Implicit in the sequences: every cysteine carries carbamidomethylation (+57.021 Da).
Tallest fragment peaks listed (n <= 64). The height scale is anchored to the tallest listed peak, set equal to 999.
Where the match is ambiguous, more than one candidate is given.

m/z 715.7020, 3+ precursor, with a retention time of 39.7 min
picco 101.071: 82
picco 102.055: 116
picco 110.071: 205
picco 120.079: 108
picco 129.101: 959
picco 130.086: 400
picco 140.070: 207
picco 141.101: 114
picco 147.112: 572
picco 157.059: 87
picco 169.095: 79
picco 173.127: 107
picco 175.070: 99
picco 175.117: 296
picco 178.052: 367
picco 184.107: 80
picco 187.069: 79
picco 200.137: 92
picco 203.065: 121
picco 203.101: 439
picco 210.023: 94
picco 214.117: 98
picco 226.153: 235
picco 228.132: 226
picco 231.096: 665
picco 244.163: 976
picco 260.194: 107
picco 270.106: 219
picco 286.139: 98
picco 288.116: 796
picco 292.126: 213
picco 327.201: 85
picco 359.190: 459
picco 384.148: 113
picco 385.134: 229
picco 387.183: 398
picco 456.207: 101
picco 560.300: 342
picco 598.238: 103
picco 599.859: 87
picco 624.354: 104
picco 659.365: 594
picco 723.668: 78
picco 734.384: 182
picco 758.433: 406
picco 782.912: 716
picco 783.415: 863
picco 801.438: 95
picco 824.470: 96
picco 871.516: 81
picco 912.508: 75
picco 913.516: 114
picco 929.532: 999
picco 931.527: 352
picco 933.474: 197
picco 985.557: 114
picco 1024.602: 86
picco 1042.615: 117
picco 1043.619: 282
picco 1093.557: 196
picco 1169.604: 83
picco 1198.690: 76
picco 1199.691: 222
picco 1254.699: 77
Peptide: QGTDVDKESTVNLVVSTGAPK
Assignment confidence: good
Mods: none
Calculated mass: 2144.0961 Da
Intensity explained: 36%
From protein: Probable serine/threonine-protein kinase SCO3848 (SCO3848, Q9XA16)
Position in protein: 429-449
Measured neutral mass: 2144.084 Da
Annotated peaks:
101.071	a1
102.055	E immonium
129.101	y1-H2O
130.086	y1-NH3
147.112	y1
226.153	y2-H2O
228.132	y5-H2O^2
244.163	y2
270.106	b3-NH3
327.201	internal VNL
384.148	b4-H2O
385.134	b4-NH3
560.300	y6
598.238	b6-H2O
659.365	y7
758.433	y8
871.516	y9
985.557	y10
1254.699	y13-H2O

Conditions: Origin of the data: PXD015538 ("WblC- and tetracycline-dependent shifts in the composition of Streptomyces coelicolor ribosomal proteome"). The sample is from Streptomyces coelicolor A3(2). Conditions of this sample: strain: A3(2); material: 70S ribosome fraction; genotype: wild type; treatment: untreated. The protein sample was treated with trypsin for digestion. Which instrument and fragmentation? Q Exactive and HCD.